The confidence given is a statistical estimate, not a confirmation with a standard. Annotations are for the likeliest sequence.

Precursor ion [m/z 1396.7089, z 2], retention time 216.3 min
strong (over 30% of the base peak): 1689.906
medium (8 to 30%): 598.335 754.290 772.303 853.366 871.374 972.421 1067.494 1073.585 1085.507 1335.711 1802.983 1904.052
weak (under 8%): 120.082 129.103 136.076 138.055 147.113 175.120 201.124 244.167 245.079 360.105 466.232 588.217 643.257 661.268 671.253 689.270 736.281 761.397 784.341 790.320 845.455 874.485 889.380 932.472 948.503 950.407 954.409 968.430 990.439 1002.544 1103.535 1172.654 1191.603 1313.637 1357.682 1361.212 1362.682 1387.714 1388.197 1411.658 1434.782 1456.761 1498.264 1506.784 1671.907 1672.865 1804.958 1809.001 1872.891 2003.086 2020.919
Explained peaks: y1-H2O (129.10) | imm(Y) (136.08) | y1 (147.11) | a2 (201.12) | int DE (245.08) | int DED (360.11) | b5 (588.22) | y5 (598.34) | a6 (661.27) | b6-H2O (671.25) | b6 (689.27) | y6 (761.40) | b7-H2O (772.30) | b7 (790.32) | y15 2+ (845.46) | b8-H2O (871.37) | y7 (874.49) | b8 (889.38) | b9-H2O (972.42) | b9 (990.44) | y8 (1002.54) | y9 (1073.59) | b10-H2O (1085.51) | b10 (1103.54) | y10 (1172.65) | y11 (1335.71) | p-H2O 2+ (1387.71) | p-NH3 2+ (1388.20) | y12 (1434.78) | y15-H2O (1671.91) | y15-NH3 (1672.87) | y15 (1689.91) | y16 (1802.98) | y17 (1904.05) | y18 (2003.09)
Top candidate: EVDEDTTVTIPSAVYVAQLYHQVSK
Assignment confidence: confident
PTMs: none | Formula: C124H194N30O43 | Error: +4.2 ppm | Protein: Kinetochore protein Spc24 (SPC24, Q8NBT2) | Residues: 124-148 | Measured neutral mass: 2791.403 Da | Residues whose order the peaks leave open: E1-D5, P11-A13, H21-S24

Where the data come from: Biological source: Homo sapiens. Proteolysis was carried out with trypsin. Fragmentation was carried out by HCD.